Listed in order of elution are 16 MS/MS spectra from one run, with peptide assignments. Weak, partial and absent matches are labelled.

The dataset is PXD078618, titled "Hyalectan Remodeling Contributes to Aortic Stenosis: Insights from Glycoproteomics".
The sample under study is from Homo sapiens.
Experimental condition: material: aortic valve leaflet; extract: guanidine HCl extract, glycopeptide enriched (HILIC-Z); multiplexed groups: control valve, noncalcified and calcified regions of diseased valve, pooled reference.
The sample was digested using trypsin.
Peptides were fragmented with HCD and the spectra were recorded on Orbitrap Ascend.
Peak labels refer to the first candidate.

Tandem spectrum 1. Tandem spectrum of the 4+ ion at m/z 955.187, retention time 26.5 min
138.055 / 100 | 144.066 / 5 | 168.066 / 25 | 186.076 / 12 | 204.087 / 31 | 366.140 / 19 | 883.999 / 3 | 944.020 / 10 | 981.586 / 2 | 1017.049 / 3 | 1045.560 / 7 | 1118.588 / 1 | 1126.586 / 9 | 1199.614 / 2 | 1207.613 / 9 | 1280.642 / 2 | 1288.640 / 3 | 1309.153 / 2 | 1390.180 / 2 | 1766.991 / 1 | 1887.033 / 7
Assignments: nothing assigned
Sequence: not identified

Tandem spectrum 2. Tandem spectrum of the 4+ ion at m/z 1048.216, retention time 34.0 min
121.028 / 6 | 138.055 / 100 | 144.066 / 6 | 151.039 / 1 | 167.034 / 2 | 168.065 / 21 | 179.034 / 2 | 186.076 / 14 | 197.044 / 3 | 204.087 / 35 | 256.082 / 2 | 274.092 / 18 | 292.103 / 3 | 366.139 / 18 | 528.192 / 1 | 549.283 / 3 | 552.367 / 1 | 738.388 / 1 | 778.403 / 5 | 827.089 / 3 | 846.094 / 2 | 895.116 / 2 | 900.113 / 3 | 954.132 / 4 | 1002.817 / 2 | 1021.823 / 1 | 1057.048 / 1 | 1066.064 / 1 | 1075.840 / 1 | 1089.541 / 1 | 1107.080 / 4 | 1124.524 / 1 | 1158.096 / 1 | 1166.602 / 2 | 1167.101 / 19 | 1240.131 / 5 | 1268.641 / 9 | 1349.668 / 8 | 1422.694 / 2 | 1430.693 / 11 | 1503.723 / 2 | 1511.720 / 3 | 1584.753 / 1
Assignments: nothing assigned
Sequence: no peptide assigned

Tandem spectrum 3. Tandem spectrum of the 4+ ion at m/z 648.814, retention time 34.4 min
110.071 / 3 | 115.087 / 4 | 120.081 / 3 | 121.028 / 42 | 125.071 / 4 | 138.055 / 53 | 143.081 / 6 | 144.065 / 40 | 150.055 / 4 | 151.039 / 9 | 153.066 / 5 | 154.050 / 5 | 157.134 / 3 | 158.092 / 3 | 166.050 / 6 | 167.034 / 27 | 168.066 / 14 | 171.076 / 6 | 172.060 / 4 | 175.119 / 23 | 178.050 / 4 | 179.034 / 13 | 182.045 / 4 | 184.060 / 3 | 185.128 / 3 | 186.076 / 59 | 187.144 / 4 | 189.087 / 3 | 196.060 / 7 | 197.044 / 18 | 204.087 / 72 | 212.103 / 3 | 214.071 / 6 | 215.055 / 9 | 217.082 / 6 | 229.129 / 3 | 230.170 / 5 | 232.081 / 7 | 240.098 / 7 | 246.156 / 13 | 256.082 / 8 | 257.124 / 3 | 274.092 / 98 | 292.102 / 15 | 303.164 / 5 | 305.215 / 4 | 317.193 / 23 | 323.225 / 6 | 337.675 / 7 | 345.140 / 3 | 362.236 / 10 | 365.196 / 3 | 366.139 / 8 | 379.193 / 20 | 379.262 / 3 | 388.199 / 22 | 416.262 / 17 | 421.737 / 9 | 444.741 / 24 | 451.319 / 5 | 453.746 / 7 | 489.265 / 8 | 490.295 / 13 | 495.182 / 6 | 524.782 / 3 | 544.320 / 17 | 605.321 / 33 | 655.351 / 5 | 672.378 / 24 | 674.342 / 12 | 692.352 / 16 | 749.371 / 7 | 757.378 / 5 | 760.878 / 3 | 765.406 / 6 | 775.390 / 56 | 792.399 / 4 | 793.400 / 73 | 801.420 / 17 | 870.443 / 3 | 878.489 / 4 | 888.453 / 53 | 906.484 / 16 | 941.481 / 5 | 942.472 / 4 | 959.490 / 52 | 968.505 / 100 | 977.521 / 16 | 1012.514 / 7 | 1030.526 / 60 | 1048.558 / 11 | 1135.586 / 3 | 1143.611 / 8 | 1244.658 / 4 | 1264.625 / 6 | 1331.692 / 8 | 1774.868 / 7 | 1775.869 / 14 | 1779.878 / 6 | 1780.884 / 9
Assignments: 175.119 = y1 | 246.156 = y2 | 317.193 = y3 | 416.262 = y4 | 544.320 = y5 | 672.378 = y6 | 801.420 = y7 | 888.453 = y8 | 959.490 = y9 | 1030.526 = y10 | 1143.611 = y11 | 1244.658 = y12 | 1331.692 = y13 | 362.236 = b1 | 490.295 = b2 | 605.321 = b3 | 692.352 = b4 | 793.400 = b5 | 906.484 = b6 | 977.521 = b7 | 1048.558 = b8 | 1135.586 = b9 | 1264.625 = b10 | 158.092 = y1-NH3 | 229.129 = y2-NH3 | 655.351 = y6-NH3 | 870.443 = y8-H2O | 941.481 = y9-H2O | 942.472 = y9-NH3 | 1012.514 = y10-H2O | 674.342 = b4-H2O | 775.390 = b5-H2O | 765.406 = a5 | 878.489 = a6 | 138.055 = oxonium HexNAc fragment | 144.065 = oxonium HexNAc fragment | 168.066 = oxonium HexNAc-2H2O | 186.076 = oxonium HexNAc-H2O | 204.087 = oxonium HexNAc | 274.092 = oxonium NeuAc-H2O | 292.102 = oxonium NeuAc | 366.139 = oxonium HexHexNAc | 968.505 = Y0++ | 115.087 = internal AA-CO | 143.081 = internal AA | 157.134 = internal IA-CO | 171.076 = internal ST-H2O | 185.128 = internal IA | 189.087 = internal ST | 217.082 = internal SE | 257.124 = internal QQ | 345.140 = internal SEQ | 305.215 = tag ion
Sequence: [TMTpro]-GQDSTIAASEQQVAAR, carrying O-linked sugar of composition HexNAc1Hex1NeuAc1 (+656.228 Da) at an undetermined site
Confidence: 0.90

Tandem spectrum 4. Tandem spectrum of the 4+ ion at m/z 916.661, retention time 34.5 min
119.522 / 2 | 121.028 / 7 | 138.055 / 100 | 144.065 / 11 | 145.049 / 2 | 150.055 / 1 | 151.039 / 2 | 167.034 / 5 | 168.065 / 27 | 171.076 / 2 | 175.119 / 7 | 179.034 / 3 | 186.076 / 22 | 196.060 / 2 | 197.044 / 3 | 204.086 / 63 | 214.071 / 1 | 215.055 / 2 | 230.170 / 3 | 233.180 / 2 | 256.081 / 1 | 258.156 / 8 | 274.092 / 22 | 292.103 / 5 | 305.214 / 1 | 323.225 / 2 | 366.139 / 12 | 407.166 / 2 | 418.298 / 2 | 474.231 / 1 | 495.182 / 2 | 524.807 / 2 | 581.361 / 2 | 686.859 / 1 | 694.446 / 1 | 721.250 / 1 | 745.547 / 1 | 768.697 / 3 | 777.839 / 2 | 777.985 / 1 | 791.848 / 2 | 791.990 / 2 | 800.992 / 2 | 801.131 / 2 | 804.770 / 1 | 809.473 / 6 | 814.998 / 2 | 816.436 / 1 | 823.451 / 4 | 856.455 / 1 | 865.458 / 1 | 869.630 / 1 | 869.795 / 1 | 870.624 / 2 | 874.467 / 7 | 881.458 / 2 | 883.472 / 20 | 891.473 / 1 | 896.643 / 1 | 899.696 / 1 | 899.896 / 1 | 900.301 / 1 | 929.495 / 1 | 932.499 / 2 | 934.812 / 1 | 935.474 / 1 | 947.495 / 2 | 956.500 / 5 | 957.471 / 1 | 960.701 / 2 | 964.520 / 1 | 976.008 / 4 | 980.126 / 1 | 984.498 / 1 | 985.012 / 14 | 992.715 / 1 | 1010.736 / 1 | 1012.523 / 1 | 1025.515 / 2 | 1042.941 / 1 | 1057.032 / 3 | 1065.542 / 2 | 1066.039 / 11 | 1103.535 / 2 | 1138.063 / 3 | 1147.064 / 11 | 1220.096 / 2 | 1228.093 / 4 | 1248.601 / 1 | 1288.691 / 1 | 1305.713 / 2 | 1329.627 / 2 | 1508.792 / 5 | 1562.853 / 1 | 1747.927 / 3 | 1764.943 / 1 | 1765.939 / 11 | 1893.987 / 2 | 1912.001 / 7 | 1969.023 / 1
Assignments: 175.119 = y1 | 418.298 = b1 | 581.361 = b2 | 694.446 = b3 | 809.473 = b4 | 258.156 = y2-H2O | 138.055 = oxonium HexNAc fragment | 144.065 = oxonium HexNAc fragment | 168.065 = oxonium HexNAc-2H2O | 186.076 = oxonium HexNAc-H2O | 204.086 = oxonium HexNAc | 274.092 = oxonium NeuAc-H2O | 292.103 = oxonium NeuAc | 366.139 = oxonium HexHexNAc | 883.472 = Y1++ | 956.500 = Y1+Fuc++ | 985.012 = Y2++ | 1066.039 = Y3++ | 1147.064 = Y4++ | 1228.093 = Y5++ | 1562.853 = Y0 | 1765.939 = Y1 | 1912.001 = Y1+Fuc | 1969.023 = Y2 | 305.214 = tag ion
Sequence: [TMTpro]-LYLDHNN[Glycan:HexNAc5Hex4Fuc1NeuAc1]LTR
Confidence: 0.90
Chemical formula: C144[13C]7H244N24[15N]2O77
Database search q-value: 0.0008

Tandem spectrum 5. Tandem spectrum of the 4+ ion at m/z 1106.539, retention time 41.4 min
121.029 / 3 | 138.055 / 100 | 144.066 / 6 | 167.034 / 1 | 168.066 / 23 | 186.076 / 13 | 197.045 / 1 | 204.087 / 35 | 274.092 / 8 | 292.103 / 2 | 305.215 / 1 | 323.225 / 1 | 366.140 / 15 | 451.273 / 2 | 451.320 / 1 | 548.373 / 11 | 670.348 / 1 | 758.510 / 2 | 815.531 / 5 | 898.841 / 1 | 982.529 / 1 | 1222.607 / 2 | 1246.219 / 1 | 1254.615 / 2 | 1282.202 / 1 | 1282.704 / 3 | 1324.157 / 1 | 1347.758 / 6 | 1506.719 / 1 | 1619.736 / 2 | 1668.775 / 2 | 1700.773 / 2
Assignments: 451.320 = y1 | 548.373 = y2 | 758.510 = y4 | 815.531 = y5 | 451.273 = b5-H2O++ | 138.055 = oxonium HexNAc fragment | 144.066 = oxonium HexNAc fragment | 168.066 = oxonium HexNAc-2H2O | 186.076 = oxonium HexNAc-H2O | 204.087 = oxonium HexNAc | 366.140 = oxonium HexHexNAc | 898.841 = Y1+++ | 1246.219 = Y0++ | 1347.758 = Y1++ | 305.215 = tag ion
Sequence: [TMTpro]-LHINHNNLTESVGPLPK[TMTpro] plus an N-glycan near 1931 Da; its composition is open, taking the precursor as the M+1 isotope peak
Confidence: 0.90

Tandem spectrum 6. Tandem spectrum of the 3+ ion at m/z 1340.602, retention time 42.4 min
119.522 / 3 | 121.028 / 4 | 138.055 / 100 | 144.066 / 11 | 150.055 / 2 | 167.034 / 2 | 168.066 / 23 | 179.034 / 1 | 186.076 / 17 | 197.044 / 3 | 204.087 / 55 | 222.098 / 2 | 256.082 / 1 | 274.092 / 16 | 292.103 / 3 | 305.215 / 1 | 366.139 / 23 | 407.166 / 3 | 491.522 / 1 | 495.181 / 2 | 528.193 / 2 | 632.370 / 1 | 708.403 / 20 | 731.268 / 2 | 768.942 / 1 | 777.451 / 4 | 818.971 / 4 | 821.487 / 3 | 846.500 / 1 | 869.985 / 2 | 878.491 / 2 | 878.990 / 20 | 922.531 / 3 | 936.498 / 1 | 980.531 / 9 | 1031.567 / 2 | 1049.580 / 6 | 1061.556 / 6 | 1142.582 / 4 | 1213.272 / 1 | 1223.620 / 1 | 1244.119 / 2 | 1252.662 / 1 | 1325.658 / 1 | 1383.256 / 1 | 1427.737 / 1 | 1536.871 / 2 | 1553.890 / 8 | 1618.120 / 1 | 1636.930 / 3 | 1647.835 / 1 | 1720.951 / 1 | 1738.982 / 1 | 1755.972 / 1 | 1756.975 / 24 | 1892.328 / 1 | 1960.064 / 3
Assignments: 708.403 = y3 | 821.487 = y4 | 922.531 = y5 | 632.370 = b4 | 846.500 = b6 | 138.055 = oxonium HexNAc fragment | 144.066 = oxonium HexNAc fragment | 168.066 = oxonium HexNAc-2H2O | 186.076 = oxonium HexNAc-H2O | 204.087 = oxonium HexNAc | 274.092 = oxonium NeuAc-H2O | 292.103 = oxonium NeuAc | 366.139 = oxonium HexHexNAc | 528.193 = oxonium Hex2HexNAc | 777.451 = Y0++ | 878.990 = Y1++ | 980.531 = Y2++ | 1061.556 = Y3++ | 1142.582 = Y4++ | 1223.620 = Y5++ | 1553.890 = Y0 | 1756.975 = Y1 | 1960.064 = Y2 | 305.215 = tag ion
Sequence: [TMTpro]-GGNVTLPC[Carbamidomethyl]K[TMTpro] with an N-glycan of about 2466 Da, composition not settled
Confidence: 0.90

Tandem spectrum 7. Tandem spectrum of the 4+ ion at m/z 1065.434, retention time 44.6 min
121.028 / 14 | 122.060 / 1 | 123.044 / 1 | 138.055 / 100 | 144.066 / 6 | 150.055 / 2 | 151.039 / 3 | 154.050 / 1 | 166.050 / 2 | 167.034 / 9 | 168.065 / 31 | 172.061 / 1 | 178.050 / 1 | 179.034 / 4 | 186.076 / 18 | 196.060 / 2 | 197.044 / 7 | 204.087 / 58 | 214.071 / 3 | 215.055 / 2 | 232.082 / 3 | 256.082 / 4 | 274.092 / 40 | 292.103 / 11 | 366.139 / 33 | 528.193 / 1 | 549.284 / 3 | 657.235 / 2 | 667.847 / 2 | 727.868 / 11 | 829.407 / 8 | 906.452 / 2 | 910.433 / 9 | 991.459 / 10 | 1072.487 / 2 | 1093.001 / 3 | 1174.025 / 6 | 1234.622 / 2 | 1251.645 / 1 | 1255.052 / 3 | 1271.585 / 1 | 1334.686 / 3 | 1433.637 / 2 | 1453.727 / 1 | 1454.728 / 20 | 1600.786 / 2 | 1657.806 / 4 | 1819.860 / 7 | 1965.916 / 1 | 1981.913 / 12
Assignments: nothing assigned
Sequence: no confident match

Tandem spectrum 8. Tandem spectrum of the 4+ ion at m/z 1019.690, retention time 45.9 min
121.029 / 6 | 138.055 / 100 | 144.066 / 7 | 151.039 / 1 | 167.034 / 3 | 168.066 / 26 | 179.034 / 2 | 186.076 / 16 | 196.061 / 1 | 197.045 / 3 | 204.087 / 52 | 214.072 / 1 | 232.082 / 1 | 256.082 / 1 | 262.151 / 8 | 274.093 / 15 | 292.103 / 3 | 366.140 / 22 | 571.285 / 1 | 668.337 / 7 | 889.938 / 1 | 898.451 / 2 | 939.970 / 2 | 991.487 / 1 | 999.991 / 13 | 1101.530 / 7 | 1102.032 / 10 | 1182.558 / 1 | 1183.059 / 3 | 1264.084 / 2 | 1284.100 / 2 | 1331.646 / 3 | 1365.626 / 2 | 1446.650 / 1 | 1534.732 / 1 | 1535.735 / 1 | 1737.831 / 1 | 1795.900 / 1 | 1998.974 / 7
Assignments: 262.151 = y2 | 571.285 = y5 | 668.337 = y6 | 1101.530 = y10 | 138.055 = oxonium HexNAc fragment | 144.066 = oxonium HexNAc fragment | 168.066 = oxonium HexNAc-2H2O | 186.076 = oxonium HexNAc-H2O | 204.087 = oxonium HexNAc | 366.140 = oxonium HexHexNAc | 898.451 = Y0++ | 999.991 = Y1++ | 1182.558 = Y3++ | 1795.900 = Y0 | 1998.974 = Y1 | 1183.059 = Y3++ isotope
Sequence: [TMTpro]-FENQTGFPPPDSR plus an N-glycan near 2280 Da; its composition is open
Confidence: 0.90

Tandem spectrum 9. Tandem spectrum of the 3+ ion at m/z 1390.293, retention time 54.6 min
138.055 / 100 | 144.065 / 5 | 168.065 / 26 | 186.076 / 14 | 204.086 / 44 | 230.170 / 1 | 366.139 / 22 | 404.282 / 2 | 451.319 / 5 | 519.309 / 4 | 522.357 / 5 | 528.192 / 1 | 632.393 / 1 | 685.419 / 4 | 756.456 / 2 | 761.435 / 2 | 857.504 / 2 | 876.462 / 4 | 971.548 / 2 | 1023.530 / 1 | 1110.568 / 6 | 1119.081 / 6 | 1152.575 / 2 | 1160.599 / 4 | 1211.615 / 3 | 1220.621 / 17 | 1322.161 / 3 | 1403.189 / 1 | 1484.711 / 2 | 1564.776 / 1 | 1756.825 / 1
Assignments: 451.319 = y1 | 522.357 = y2 | 685.419 = y3 | 756.456 = y4 | 857.504 = y5 | 971.548 = y6 | 404.282 = b1 | 519.309 = b2 | 632.393 = b3 | 761.435 = b4 | 876.462 = b5 | 1023.530 = b6 | 1152.575 = b7 | 138.055 = oxonium HexNAc fragment | 144.065 = oxonium HexNAc fragment | 168.065 = oxonium HexNAc-2H2O | 186.076 = oxonium HexNAc-H2O | 204.086 = oxonium HexNAc | 366.139 = oxonium HexHexNAc | 528.192 = oxonium Hex2HexNAc | 1119.081 = Y0++ | 1220.621 = Y1++ | 1322.161 = Y2++ | 1403.189 = Y3++
Sequence: [TMTpro]-VDLEDFENNTAYAK[TMTpro] with an N-glycan of about 1931 Da, composition not settled, taking the precursor as the M+1 isotope peak
Confidence: 0.90

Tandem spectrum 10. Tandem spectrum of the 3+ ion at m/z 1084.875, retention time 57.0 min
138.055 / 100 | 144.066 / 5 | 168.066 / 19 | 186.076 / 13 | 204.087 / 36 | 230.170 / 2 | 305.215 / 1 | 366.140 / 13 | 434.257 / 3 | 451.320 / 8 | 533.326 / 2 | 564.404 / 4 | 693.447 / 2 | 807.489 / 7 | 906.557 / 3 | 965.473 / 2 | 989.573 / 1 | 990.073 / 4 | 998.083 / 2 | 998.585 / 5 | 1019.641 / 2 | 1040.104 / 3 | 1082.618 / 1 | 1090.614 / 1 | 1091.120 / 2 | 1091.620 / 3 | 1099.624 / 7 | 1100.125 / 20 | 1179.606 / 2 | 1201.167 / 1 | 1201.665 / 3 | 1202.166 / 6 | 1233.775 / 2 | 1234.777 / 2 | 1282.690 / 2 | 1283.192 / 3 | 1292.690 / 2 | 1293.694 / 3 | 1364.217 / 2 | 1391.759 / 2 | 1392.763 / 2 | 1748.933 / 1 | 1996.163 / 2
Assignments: 451.320 = y1 | 564.404 = y2 | 693.447 = y3 | 807.489 = y4 | 906.557 = y5 | 1019.641 = y6 | 1233.775 = y8 | 434.257 = b1 | 533.326 = b2 | 138.055 = oxonium HexNAc fragment | 144.066 = oxonium HexNAc fragment | 168.066 = oxonium HexNAc-2H2O | 186.076 = oxonium HexNAc-H2O | 204.087 = oxonium HexNAc | 366.140 = oxonium HexHexNAc | 998.083 = Y0++ | 1099.624 = Y1++ | 1201.167 = Y2++ | 305.215 = tag ion | 1234.777 = y8 isotope
Sequence: [TMTpro]-EVN[Glycan:HexNAc3Hex4]DTLLVNELK[TMTpro]
Confidence: 0.90
Chemical formula: C124[13C]14H232N20[15N]4O63
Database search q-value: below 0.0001

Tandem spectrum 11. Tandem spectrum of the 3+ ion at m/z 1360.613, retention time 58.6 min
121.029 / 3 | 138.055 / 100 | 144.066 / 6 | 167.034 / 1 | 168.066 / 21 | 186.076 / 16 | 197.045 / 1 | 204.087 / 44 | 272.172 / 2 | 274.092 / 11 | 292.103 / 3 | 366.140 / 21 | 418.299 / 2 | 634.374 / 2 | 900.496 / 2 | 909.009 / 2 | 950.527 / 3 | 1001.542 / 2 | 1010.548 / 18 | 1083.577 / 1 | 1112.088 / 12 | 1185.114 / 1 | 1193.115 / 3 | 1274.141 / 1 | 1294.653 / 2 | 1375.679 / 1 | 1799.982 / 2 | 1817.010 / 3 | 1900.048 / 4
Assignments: 272.172 = y2 | 418.299 = b1 | 634.374 = b3 | 138.055 = oxonium HexNAc fragment | 144.066 = oxonium HexNAc fragment | 168.066 = oxonium HexNAc-2H2O | 186.076 = oxonium HexNAc-H2O | 204.087 = oxonium HexNAc | 274.092 = oxonium NeuAc-H2O | 292.103 = oxonium NeuAc | 366.140 = oxonium HexHexNAc | 909.009 = Y0++ | 1010.548 = Y1++ | 1083.577 = Y1+Fuc++ | 1112.088 = Y2++ | 1185.114 = Y2+Fuc++ | 1193.115 = Y3++ | 1274.141 = Y4++ | 1817.010 = Y0
Sequence: [TMTpro]-ITDIEN[Glycan:HexNAc5Hex5Fuc1NeuAc1]GSLANIPR
Confidence: 0.90
Chemical formula: C159[13C]7H276N26[15N]2O88
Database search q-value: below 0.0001

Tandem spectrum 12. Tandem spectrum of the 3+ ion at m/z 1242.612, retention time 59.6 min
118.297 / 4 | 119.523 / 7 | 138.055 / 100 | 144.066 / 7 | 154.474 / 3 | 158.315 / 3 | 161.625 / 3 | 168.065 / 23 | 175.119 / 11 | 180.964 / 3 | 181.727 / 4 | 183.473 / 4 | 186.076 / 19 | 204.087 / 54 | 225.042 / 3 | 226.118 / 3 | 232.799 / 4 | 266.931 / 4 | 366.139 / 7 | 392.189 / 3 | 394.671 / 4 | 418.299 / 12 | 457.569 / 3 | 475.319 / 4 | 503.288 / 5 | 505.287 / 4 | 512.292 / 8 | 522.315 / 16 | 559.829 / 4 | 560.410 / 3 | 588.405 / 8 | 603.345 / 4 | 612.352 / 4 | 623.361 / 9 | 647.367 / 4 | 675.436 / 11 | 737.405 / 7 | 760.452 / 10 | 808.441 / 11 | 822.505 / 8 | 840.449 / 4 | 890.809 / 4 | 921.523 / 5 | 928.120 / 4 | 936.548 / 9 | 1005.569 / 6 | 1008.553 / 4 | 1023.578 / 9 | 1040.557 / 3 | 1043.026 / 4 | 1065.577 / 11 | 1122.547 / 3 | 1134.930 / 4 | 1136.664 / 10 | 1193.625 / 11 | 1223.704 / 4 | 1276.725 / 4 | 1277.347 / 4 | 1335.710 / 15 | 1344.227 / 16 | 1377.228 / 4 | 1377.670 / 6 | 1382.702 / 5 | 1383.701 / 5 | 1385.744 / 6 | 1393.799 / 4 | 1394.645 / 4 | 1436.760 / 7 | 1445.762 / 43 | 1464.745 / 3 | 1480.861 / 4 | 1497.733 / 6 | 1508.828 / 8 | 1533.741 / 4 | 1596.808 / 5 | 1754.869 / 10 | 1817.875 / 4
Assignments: 175.119 = y1 | 522.315 = y4 | 623.361 = y5 | 737.405 = y6 | 808.441 = y7 | 921.523 = y8 | 1008.553 = y9 | 1065.577 = y10 | 1464.745 = y14 | 418.299 = b1 | 475.319 = b2 | 588.405 = b3 | 675.436 = b4 | 822.505 = b5 | 936.548 = b6 | 1023.578 = b7 | 1136.664 = b8 | 1223.704 = b9 | 1393.799 = b11 | 1508.828 = b12 | 505.287 = y4-NH3 | 1005.569 = b7-H2O | 1276.725 = b10-H2O | 560.410 = a3 | 138.055 = oxonium HexNAc fragment | 144.066 = oxonium HexNAc fragment | 168.065 = oxonium HexNAc-2H2O | 186.076 = oxonium HexNAc-H2O | 204.087 = oxonium HexNAc | 366.139 = oxonium HexHexNAc | 1344.227 = Y0++ | 1445.762 = Y1++
Sequence: [TMTpro]-LGLSFNSISAVDNGSLANTPHLR with an N-glycan of about 1038 Da, composition not settled
Confidence: 0.90

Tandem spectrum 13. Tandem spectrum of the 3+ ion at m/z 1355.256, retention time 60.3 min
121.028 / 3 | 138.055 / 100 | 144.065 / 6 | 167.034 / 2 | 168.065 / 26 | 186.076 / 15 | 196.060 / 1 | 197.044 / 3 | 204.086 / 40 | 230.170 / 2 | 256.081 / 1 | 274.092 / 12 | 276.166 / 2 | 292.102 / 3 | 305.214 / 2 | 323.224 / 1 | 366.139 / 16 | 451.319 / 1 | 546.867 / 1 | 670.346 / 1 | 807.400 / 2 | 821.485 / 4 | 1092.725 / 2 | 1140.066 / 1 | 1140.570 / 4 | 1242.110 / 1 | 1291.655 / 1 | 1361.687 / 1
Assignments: nothing assigned
Sequence: unidentified

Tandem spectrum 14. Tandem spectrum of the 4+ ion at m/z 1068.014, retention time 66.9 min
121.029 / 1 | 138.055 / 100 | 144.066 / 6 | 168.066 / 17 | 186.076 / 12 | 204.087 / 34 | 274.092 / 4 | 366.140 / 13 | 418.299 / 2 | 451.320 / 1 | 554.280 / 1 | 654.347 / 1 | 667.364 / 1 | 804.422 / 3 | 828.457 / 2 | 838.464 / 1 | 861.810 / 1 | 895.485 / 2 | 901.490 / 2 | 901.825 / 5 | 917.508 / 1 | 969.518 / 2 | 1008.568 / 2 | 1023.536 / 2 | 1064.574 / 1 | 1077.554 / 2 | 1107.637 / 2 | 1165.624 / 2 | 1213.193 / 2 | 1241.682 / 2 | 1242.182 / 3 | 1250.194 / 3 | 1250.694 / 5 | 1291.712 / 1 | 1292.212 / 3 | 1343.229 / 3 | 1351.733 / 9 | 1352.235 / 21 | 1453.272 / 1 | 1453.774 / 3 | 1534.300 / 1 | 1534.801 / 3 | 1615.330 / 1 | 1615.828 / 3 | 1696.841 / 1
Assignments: 554.280 = y4 | 667.364 = y5 | 804.422 = y6 | 917.508 = y7 | 1064.574 = y8 | 1165.624 = y9 | 969.518 = y16++ | 418.299 = b1 | 838.464 = b5 | 895.485 = b6 | 1008.568 = b7 | 1107.637 = b8 | 138.055 = oxonium HexNAc fragment | 144.066 = oxonium HexNAc fragment | 168.066 = oxonium HexNAc-2H2O | 186.076 = oxonium HexNAc-H2O | 204.087 = oxonium HexNAc | 366.140 = oxonium HexHexNAc | 901.490 = Y1+++ | 1250.194 = Y0++ | 1351.733 = Y1++ | 1453.272 = Y2++ | 1534.300 = Y3++ | 1615.330 = Y4++ | 901.825 = Y1+++ isotope | 1250.694 = Y0++ isotope | 1352.235 = Y1++ isotope | 1453.774 = Y2++ isotope | 1534.801 = Y3++ isotope | 1615.828 = Y4++ isotope
Sequence: [TMTpro]-LGSFEGLVNLTFIHLQHNR plus an N-glycan near 1769 Da; its composition is open, taking the precursor as the M+1 isotope peak
Confidence: 0.90

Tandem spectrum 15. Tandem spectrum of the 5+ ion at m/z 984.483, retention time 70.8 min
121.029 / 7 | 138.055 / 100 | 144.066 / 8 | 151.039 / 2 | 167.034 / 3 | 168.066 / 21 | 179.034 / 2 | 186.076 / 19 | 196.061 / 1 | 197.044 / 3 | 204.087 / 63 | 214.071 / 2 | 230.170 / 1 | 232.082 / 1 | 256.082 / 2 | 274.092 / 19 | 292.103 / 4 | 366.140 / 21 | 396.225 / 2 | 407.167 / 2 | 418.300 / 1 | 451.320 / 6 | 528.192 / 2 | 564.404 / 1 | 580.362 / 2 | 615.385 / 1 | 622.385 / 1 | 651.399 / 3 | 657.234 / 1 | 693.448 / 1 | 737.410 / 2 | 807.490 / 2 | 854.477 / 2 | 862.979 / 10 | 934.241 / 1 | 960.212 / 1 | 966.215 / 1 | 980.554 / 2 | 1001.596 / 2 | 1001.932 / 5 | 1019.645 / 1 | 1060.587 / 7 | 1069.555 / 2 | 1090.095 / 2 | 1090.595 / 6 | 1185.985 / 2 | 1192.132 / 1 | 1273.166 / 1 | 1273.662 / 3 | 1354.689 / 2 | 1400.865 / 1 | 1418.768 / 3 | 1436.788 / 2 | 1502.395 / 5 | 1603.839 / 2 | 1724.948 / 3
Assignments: nothing assigned
Sequence: no peptide assigned

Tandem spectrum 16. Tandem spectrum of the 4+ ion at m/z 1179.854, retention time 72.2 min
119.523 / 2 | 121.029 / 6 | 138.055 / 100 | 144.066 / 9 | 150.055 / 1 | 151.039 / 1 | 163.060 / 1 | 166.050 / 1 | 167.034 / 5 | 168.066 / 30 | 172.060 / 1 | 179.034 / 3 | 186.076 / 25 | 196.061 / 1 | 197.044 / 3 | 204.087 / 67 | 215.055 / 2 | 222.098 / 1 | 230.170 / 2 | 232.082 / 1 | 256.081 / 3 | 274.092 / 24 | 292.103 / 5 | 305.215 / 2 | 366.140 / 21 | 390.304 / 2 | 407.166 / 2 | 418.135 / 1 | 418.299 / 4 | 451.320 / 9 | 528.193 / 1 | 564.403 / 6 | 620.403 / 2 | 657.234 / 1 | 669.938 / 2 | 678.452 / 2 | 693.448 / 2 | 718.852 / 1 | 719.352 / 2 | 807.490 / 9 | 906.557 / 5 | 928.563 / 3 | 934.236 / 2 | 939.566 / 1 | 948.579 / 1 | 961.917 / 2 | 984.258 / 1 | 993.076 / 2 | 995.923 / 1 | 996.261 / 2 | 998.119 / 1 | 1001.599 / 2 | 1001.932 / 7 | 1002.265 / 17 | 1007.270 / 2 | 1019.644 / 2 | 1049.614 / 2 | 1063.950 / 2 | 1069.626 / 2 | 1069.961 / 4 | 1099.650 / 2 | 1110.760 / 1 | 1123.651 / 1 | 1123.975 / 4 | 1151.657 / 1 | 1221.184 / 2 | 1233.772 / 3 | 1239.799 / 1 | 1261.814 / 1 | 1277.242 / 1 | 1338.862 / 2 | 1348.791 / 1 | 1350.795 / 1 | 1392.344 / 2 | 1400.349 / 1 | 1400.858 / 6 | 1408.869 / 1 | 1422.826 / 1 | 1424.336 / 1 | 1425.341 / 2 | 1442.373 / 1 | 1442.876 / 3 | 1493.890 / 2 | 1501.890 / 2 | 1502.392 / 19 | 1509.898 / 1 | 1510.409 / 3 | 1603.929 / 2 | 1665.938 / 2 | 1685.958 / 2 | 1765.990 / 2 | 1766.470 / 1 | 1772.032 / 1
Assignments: 451.320 = y1 | 564.403 = y2 | 693.448 = y3 | 807.490 = y4 | 906.557 = y5 | 1019.644 = y6 | 1233.772 = y8 | 1348.791 = y9 | 418.299 = b1 | 678.452 = b3 | 1110.760 = b4 | 1239.799 = b5 | 620.403 = b5++ | 1338.862 = b6 | 669.938 = b6++ | 939.566 = b11-NH3++ | 390.304 = a1 | 138.055 = oxonium HexNAc fragment | 144.066 = oxonium HexNAc fragment | 168.066 = oxonium HexNAc-2H2O | 186.076 = oxonium HexNAc-H2O | 204.087 = oxonium HexNAc | 274.092 = oxonium NeuAc-H2O | 292.103 = oxonium NeuAc | 366.140 = oxonium HexHexNAc | 528.193 = oxonium Hex2HexNAc | 657.234 = oxonium HexHexNAcNeuAc | 934.236 = Y0+++ | 1001.932 = Y1+++ | 1069.626 = Y2+++ | 1123.651 = Y3+++ | 1400.858 = Y0++ | 1502.392 = Y1++ | 1603.929 = Y2++ | 1765.990 = Y4++ | 305.215 = tag ion | 1002.265 = Y1+++ isotope | 1069.961 = Y2+++ isotope
Sequence: [TMTpro]-IFLK[TMTpro]EVN[Glycan:HexNAc4Hex5NeuAc1]DTLLVNELK[TMTpro] isolated at M+2
Confidence: 0.90
Chemical formula: C184[13C]21H340N28[15N]6O88
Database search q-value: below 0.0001